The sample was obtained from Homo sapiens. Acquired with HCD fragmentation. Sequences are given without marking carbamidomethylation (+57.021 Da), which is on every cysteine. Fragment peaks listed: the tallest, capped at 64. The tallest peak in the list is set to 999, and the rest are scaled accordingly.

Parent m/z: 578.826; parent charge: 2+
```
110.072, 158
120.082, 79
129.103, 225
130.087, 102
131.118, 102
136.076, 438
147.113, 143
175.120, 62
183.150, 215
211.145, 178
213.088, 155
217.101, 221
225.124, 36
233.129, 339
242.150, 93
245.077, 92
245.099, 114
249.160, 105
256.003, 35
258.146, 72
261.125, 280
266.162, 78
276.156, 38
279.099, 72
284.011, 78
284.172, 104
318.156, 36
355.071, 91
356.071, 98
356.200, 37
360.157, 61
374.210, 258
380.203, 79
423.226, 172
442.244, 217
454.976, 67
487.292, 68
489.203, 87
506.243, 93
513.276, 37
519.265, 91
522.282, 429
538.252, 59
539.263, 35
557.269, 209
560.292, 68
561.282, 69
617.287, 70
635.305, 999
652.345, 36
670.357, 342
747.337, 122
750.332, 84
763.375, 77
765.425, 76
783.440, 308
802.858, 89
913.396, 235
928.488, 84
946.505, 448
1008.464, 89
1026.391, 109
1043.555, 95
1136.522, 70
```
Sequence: LPYLIDGTHK
How sure: 99%
Mods: none | Share of listed intensity explained: 53% | Bond coverage: 8 of 9 | Protein: Glutathione S-transferase Mu 2 (GSTM2, P28161) | Taxon: Homo sapiens | Neutral mass: 1155.637 Da | Stretches of unproven order: G7-T8
Peak identities:
110.072: H immonium
129.103: y1-H2O
130.087: y1-NH3
136.076: Y immonium
147.113: y1
183.150: a2
211.145: b2
233.129: internal-PY-CO
261.125: internal-PY
266.162: y2-H2O
284.172: y2
356.200: b3-H2O
374.210: b3
442.244: y4
487.292: b4
513.276: y9-H2O²⁺
522.282: y9²⁺
539.263: y5-H2O
557.269: y5
652.345: y6-H2O
670.357: y6
765.425: y7-H2O
783.440: y7
928.488: y8-H2O
946.505: y8
1043.555: y9